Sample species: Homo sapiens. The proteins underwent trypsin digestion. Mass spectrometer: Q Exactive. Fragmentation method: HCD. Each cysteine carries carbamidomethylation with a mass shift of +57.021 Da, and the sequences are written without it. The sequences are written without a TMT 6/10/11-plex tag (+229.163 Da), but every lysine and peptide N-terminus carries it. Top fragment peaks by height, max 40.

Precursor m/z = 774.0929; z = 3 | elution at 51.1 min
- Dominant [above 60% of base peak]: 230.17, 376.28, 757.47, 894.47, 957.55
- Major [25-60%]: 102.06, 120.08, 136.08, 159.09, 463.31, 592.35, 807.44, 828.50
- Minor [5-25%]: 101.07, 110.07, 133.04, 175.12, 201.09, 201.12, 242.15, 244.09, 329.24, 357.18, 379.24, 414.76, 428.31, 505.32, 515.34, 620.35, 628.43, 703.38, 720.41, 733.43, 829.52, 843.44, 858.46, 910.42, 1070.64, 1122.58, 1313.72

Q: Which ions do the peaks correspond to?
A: 101.07 is imm Q | 102.06 is imm E | 201.09 is int EA | 201.12 is int SL | 230.17 is tag ion | 242.15 is int LQ | 244.09 is int QD | 329.24 is b1 | 357.18 is int LQD | 376.28 is y1 | 428.31 is b2 | 463.31 is y2 | 515.34 is b3 | 592.35 is y3 | 628.43 is b4 | 720.41 is y4 | 757.47 is b5 | 807.44 is y5 | 828.50 is b6 | 894.47 is y6 | 957.55 is b7 | 1070.64 is b8 | 1122.58 is y8 | 1313.72 is b10

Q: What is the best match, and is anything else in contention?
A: {"VVSLEAELQDISSQESK": "99%"}